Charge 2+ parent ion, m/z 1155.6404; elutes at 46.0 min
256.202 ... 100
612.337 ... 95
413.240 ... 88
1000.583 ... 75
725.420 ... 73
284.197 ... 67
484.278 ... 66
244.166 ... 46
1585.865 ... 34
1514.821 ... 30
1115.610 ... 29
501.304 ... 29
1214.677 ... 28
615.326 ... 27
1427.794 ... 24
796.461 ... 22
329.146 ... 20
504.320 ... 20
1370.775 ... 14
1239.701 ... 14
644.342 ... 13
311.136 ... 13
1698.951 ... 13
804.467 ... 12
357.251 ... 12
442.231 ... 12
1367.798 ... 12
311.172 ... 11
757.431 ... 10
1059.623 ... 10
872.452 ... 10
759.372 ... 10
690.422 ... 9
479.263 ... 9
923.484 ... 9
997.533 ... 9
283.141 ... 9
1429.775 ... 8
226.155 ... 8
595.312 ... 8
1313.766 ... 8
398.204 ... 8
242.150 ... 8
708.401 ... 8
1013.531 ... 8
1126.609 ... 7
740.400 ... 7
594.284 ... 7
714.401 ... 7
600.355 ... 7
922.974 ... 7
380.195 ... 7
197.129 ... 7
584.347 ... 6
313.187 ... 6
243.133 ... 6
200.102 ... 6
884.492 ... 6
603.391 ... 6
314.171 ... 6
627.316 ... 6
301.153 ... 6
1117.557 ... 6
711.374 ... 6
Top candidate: [+57.0215]-LLEAQIASGGVVDPVNSVFLPK
Confidence: 0.75
Observed mass: 2309.266 Da
Interpreted peaks:
256.202 ... 100 "a2"
612.337 ... 95 "b5"
413.240 ... 88 "b3"
1000.583 ... 75 "y9"
725.420 ... 73 "b6"
284.197 ... 67 "b2"
484.278 ... 66 "b4"
244.166 ... 46 "y2"
1585.865 ... 34 "y16"
1514.821 ... 30 "y15"
1115.610 ... 29 "y10"
501.304 ... 29 "unknown"
1214.677 ... 28 "y11"
615.326 ... 27 "unknown"
1427.794 ... 24 "y14"
796.461 ... 22 "b7"
329.146 ... 20 "internal-EAQ"
504.320 ... 20 "y4"
1370.775 ... 14 "y13"
1239.701 ... 14 "unknown"
644.342 ... 13 "internal-PVNSVF"
311.136 ... 13 "internal-EAQ-H2O"
1698.951 ... 13 "y17"
804.467 ... 12 "y7"
357.251 ... 12 "y3"
442.231 ... 12 "internal-LEAQ"
1367.798 ... 12 "unknown"
311.172 ... 11 "internal-PVN"
757.431 ... 10 "unknown"
1059.623 ... 10 "unknown"
872.452 ... 10 "unknown"
759.372 ... 10 "unknown"
690.422 ... 9 "y6"
479.263 ... 9 "unknown"
923.484 ... 9 "b9-NH3"
997.533 ... 9 "b10"
283.141 ... 9 "internal-VNS-H2O"
1429.775 ... 8 "unknown"
226.155 ... 8 "y2-H2O"
595.312 ... 8 "b5-NH3"
1313.766 ... 8 "y12"
398.204 ... 8 "internal-PVNS"
242.150 ... 8 "internal-QI"
708.401 ... 8 "b6-NH3"
1013.531 ... 8 "unknown"
1126.609 ... 7 "unknown"
740.400 ... 7 "unknown"
594.284 ... 7 "unknown"
714.401 ... 7 "y14^2"
600.355 ... 7 "unknown"
922.974 ... 7 "unknown"
380.195 ... 7 "unknown"
197.129 ... 7 "internal-PV"
584.347 ... 6 "unknown"
313.187 ... 6 "internal-AQI"
243.133 ... 6 "internal-LE"
200.102 ... 6 "internal-AQ"
884.492 ... 6 "unknown"
603.391 ... 6 "y5"
314.171 ... 6 "internal-LEA"
627.316 ... 6 "unknown"
301.153 ... 6 "internal-VNS"
1117.557 ... 6 "unknown"
711.374 ... 6 "unknown"

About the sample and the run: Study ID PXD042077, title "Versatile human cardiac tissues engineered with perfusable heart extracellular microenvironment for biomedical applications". The sample material stems from Sus scrofa domesticus. The sample: material: decellularized heart extracellular matrix hydrogel. The peptides result from digestion with trypsin. Instrument: Q Exactive HF, HCD.